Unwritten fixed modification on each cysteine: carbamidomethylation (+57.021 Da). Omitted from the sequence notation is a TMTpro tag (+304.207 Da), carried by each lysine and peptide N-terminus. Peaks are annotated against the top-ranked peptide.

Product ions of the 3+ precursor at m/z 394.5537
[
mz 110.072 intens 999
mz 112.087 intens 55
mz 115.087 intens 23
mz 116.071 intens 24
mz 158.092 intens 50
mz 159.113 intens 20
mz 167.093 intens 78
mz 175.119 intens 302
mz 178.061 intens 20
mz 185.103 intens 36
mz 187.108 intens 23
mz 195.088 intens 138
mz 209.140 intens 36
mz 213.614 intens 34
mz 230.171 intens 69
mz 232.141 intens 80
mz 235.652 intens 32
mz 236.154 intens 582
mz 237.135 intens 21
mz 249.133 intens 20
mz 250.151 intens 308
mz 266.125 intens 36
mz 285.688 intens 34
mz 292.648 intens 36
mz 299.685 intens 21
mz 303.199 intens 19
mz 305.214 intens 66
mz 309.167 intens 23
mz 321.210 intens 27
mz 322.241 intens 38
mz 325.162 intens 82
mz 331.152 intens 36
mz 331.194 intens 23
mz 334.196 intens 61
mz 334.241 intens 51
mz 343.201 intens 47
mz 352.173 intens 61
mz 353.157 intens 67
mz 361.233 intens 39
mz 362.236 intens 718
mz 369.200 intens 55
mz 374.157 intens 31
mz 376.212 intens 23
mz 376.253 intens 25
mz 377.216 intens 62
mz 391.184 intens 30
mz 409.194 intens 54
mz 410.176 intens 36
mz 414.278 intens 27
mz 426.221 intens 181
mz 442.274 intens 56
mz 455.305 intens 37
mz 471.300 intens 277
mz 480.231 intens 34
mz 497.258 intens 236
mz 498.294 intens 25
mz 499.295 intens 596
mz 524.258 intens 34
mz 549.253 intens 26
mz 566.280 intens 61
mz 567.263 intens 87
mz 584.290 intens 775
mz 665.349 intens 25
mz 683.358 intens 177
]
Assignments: immonium H (110.07); y6 (584.29); b1 (362.24); b2 (499.30); b2 2+ (250.15); y1 (175.12); a2 (471.30); y5 (497.26); y4 (426.22); y7 (683.36); int. GH (195.09); y6-NH3 (567.26); y2 (232.14); int. GH-CO (167.09); int. SAGH (353.16); intact tag (305.21); y3-NH3 (352.17); b4-H2O 2+ (334.20); y6-H2O (566.28); y3 (369.20); immonium R-NH3 (112.09); y4-NH3 (409.19); a1 (334.24); y1-NH3 (158.09); b4 2+ (343.20); y3 2+ (185.10); int. AGH (266.13); y6 2+ (292.65); int. HV-CO (209.14); y5-NH3 (480.23); y4 2+ (213.61); y7-H2O (665.35); int. VS (187.11); int. HV (237.14); b3 2+ (299.69); y5 2+ (249.13); int. VS-CO (159.11)
Candidate sequences:
* GHVSAGHGR [very high, 99%]
Modifications: only the fixed ones; Elemental formula: C43[13C]7H81N17[15N]2O14; Calculated mass: 1180.6386 Da; Matched intensity: 80%; Bond coverage: 8 of 8; Measured neutral mass: 1180.639 Da

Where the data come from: This one is from Arabidopsis thaliana. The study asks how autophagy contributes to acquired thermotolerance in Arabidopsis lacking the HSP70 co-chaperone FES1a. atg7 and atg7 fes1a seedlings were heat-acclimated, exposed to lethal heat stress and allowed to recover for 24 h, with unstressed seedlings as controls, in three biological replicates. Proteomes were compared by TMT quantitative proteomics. Conditions of this sample: material: seedlings; medium: MS solid medium. Protease used: trypsin. Data were collected with HCD fragmentation on Q Exactive HF.